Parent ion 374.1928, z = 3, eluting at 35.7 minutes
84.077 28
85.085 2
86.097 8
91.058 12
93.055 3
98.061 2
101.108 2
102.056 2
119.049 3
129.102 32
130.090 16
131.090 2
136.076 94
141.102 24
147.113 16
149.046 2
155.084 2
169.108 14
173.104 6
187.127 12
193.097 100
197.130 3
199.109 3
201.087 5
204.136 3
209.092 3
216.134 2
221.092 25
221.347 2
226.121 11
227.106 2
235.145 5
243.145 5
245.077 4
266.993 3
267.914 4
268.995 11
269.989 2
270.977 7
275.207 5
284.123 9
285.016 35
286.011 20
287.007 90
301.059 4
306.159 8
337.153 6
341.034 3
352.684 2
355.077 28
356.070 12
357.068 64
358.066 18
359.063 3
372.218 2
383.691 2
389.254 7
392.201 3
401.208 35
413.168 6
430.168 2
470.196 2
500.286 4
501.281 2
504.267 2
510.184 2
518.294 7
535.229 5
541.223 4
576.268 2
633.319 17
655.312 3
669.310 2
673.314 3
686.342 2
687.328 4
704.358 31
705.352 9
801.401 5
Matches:
  GYVPADENKK - almost certain
Elemental formula: C49H77N13O17
Monoisotopic mass: 1119.5560 Da
Precursor mass error: +0.5 ppm
Cleavages seen: 8 of 9
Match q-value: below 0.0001
Source protein: DNA-directed RNA polymerase subunit alpha (rpoA, Q04ML1)
Location: 145-154
Species: Streptococcus pneumoniae
Stretches of unproven order: G1-Y2
What each peak is: 101.108 (imm(K)); 102.056 (imm(E)); 129.102 (y1-H2O); 136.076 (imm(Y)); 147.113 (y1); 193.097 (a2); 221.092 (b2); 275.207 (y2); 284.123 (int PAD); 352.684 (y6^2); 389.254 (y3); 392.201 (y7-H2O^2); 401.208 (y7^2); 413.168 (int PADE); 500.286 (y4-H2O); 518.294 (y4); 633.319 (y5); 686.342 (y6-H2O); 687.328 (y6-NH3); 704.358 (y6); 801.401 (y7)

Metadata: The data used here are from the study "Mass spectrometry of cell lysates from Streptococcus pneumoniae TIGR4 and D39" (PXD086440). The study's record names Streptococcus pneumoniae TIGR4 and Streptococcus pneumoniae D39. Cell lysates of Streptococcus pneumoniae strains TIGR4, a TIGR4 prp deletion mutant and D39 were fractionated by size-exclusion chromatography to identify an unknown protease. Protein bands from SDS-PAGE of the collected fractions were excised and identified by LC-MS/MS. The proteins were cleaved with trypsin. Data were collected on Q Exactive HF.